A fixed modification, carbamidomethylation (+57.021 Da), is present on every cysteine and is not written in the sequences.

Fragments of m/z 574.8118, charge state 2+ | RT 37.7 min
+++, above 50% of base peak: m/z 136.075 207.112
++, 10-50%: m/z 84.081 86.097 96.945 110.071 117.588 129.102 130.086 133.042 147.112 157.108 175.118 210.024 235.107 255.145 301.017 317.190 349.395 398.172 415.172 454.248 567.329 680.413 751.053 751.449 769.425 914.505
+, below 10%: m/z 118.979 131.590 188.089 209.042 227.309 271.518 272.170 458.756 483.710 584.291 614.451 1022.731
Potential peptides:
1. AYYAILHAAR - 99%
Mods: none | Intensity explained: 58% | Backbone bonds with an ion: 7 of 9 | From protein: HEPN domain-containing protein (NITMOv2_0577, A0A0K2G7T1) | Residues: 40-49 | Species: Nitrospira moscoviensis | Observed mass: 1147.609 Da
Fragment assignments: [(86.10, "Imm-L/I"), (110.07, "Imm-H"), (136.08, "Imm-Y"), (157.11, "y1-H2O"), (175.12, "y1"), (207.11, "a2"), (235.11, "b2"), (317.19, "y3"), (398.17, "b3"), (454.25, "y4"), (567.33, "y5"), (680.41, "y6"), (751.45, "y7"), (914.51, "y8")]

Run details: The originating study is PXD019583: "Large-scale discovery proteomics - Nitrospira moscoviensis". Sample source (organism): Nitrospira moscoviensis. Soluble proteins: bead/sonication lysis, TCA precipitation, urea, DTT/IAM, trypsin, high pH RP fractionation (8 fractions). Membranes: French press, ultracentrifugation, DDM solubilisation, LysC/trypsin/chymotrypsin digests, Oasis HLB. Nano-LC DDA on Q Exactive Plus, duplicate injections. Experimental condition: run type: fraction series; strain: M-1; genome: NZ_CP011801.1; material: cells; medium: NOB mineral salts medium with nitrite; setting: membrane bioreactor, steady state; extract: soluble protein fraction, high pH reversed-phase fractionated; fraction: high pH fraction 5. Digestion was done with trypsin.